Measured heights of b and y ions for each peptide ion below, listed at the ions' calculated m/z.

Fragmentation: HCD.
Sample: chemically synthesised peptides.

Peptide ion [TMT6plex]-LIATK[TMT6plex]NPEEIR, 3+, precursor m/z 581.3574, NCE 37
175.119 559 y1
288.203 999 y2
343.254 360 b1
417.246 140 y3
456.338 180 b2
493.344 220 b5²⁺
527.375 110 b3
546.288 10 y4
550.366 569 b6²⁺
557.825 30 y7²⁺
598.892 20 b7²⁺
608.348 60 y8²⁺
628.423 40 b4
643.341 130 y5
643.867 150 y9²⁺
663.413 320 b8²⁺
700.409 220 y10²⁺
727.935 519 b9²⁺
784.477 110 b10²⁺
1114.642 10 y7
1215.689 10 y8
1286.727 20 y9

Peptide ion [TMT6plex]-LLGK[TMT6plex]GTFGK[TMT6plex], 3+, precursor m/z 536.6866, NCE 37
343.254 579 b1
376.276 400 y1
433.297 250 y2
435.812 120 b4²⁺
456.338 270 b2
464.323 90 b5²⁺
513.360 60 b3
514.847 140 b6²⁺
548.350 130 y6²⁺
576.861 569 y7²⁺
580.366 180 y3
588.381 50 b7²⁺
616.892 60 b8²⁺
633.403 999 y8²⁺
681.413 110 y4
738.435 300 y5

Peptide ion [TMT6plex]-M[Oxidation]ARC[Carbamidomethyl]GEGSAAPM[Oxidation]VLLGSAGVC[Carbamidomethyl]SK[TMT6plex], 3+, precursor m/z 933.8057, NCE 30
312.173 21 y3²⁺
376.276 156 y1
463.308 135 y2
469.252 31 y7²⁺
475.723 31 b6²⁺
497.763 42 y8²⁺
547.750 21 b8²⁺
554.305 31 y9²⁺
583.268 52 b9²⁺
610.847 52 y10²⁺
618.787 177 b10²⁺
623.338 468 y3
667.313 42 b11²⁺
722.407 125 y4
740.831 219 b12²⁺
779.428 583 y5
782.425 125 y13²⁺
790.365 437 b13²⁺
846.907 500 b14²⁺
850.465 281 y6
903.449 395 b15²⁺
931.960 208 b16²⁺
937.497 312 y7
975.476 166 b17²⁺
994.519 999 y8
1010.994 94 b18²⁺
1039.505 62 b19²⁺
1089.039 73 b20²⁺
1107.603 541 y9
1165.529 62 b9
1169.055 31 b21²⁺
1212.571 31 b22²⁺
1220.687 229 y10
1236.566 375 b10
1319.755 62 y11
1563.844 42 y13

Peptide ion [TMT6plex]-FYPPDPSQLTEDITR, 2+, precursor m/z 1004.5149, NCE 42
175.119 220 y1
276.167 60 y2
377.239 999 b1
389.251 390 y3
504.278 110 y4
540.302 360 b2
633.320 30 y5
637.355 20 b3
734.368 40 y6
734.868 20 y13²⁺
847.452 40 y7
849.434 100 b5
975.511 20 y8
1062.543 20 y9
1159.595 430 y10
1274.622 10 y11
1371.675 20 y12
1468.728 20 y13

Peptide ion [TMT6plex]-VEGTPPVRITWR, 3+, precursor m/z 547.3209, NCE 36
175.119 549 y1
329.239 160 b1
361.198 60 y2
366.219 20 y5²⁺
415.753 10 y6²⁺
458.281 210 b2
462.246 100 y3
464.280 10 y7²⁺
512.806 280 y8²⁺
515.303 310 b3
533.316 410 b8²⁺
563.330 30 y9²⁺
575.330 210 y4
589.858 30 b9²⁺
591.841 300 y10²⁺
616.350 999 b4
640.382 150 b10²⁺
656.362 270 y11²⁺
733.422 210 b11²⁺
909.524 50 b7
927.552 30 y7
1024.605 50 y8
1279.757 10 b10
1311.717 20 y11

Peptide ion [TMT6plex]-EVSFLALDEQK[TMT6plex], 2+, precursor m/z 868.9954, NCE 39
359.213 999 b1
376.276 420 y1
458.281 400 b2
504.334 290 y2
545.313 460 b3
633.377 420 y3
692.382 380 b4
748.404 200 y4
805.466 360 b5
861.488 170 y5
876.503 290 b6
932.525 210 y6
989.587 80 b7
1045.609 100 y7
1104.614 190 b8
1192.677 50 y8
1233.656 60 b9
1279.710 110 y9
1361.715 30 b10
1378.778 50 y10

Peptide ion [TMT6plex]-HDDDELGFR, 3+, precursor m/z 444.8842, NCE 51
175.119 999 y1
184.118 939 b1²⁺
241.632 320 b2²⁺
299.145 280 b3²⁺
311.171 20 y5²⁺
322.187 100 y2
356.659 50 b4²⁺
367.229 929 b1
379.209 579 y3
482.256 360 b2
492.293 180 y4
597.283 220 b3
621.336 30 y5
712.310 140 b4

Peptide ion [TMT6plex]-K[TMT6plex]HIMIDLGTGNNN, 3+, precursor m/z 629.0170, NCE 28
133.061 220 y1
247.104 160 y2
294.218 30 b1²⁺
361.147 50 y3
362.747 60 b2²⁺
419.289 150 b3²⁺
484.809 170 b4²⁺
541.351 240 b5²⁺
598.865 999 b6²⁺
655.407 669 b7²⁺
683.918 789 b8²⁺
734.442 400 b9²⁺
762.952 360 b10²⁺
819.974 470 b11²⁺
876.995 150 b12²⁺

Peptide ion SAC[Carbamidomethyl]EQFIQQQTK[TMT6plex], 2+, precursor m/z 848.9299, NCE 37
159.076 110 b2
319.107 240 b3
376.276 999 y1
448.150 130 b4
477.323 739 y2
576.208 70 b5
605.382 539 y3
723.277 140 b6
733.441 529 y4
861.499 829 y5
974.583 509 y6
1121.652 240 y7
1538.783 190 y10

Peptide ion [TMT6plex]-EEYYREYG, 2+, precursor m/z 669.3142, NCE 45
239.103 180 y2
359.213 380 b1
368.145 20 y3
485.745 160 b5²⁺
488.255 999 b2
524.246 110 y4
550.267 30 b6²⁺
651.319 849 b3
687.310 80 y5
814.382 270 b4
850.373 210 y6
979.416 170 y7

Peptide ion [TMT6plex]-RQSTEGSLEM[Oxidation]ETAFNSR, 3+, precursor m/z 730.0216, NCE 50
175.119 999 y1
193.639 160 b1²⁺
257.669 70 b2²⁺
262.151 420 y2
301.185 70 b3²⁺
351.708 140 b4²⁺
376.194 310 y3
386.271 529 b1
416.230 669 b5²⁺
444.740 519 b6²⁺
488.256 789 b7²⁺
514.330 50 b2
523.262 460 y4
544.799 300 b8²⁺
594.299 779 y5
601.362 60 b3
609.320 420 b9²⁺
695.347 669 y6
702.410 60 b4
824.390 340 y7
831.452 270 b5
888.474 340 b6
975.506 410 b7
1088.590 80 b8
1217.632 70 b9

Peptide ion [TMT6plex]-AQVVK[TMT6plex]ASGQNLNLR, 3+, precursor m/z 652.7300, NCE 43
175.119 999 y1
288.203 330 y2
301.207 579 b1
402.246 100 y3
429.266 919 b2
492.834 430 b5²⁺
515.330 100 y4
528.334 689 b3
571.869 190 b7²⁺
600.379 170 b8²⁺
627.403 340 b4
629.373 100 y5
664.409 330 b9²⁺
665.394 90 y10²⁺
714.928 90 y11²⁺
721.430 480 b10²⁺
757.432 30 y6
764.462 120 y12²⁺
777.972 40 b11²⁺
814.453 140 y7
834.994 50 b12²⁺
891.536 70 b13²⁺
972.522 230 y9
1329.780 50 y10
1428.848 20 y11

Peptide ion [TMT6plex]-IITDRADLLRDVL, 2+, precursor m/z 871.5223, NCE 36
231.170 276 y2
343.254 959 b1
456.338 421 b2
502.298 105 y4
507.793 171 b7²⁺
535.819 197 y9²⁺
557.386 79 b3
615.382 250 y5
672.413 828 b4
698.927 158 b10²⁺
728.466 999 y6
756.441 210 b11²⁺
828.514 118 b5
843.493 79 y7
914.531 118 y8
1014.578 592 b7
1070.632 171 y9

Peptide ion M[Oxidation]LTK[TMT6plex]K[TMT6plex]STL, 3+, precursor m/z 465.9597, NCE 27
132.102 60 y1
261.127 160 b2
320.182 40 y3
360.220 60 b4²⁺
362.174 30 b3
517.852 220 y5²⁺
538.849 220 b5²⁺
568.376 999 y6²⁺
582.365 120 b6²⁺
624.918 150 y7²⁺
677.440 140 y4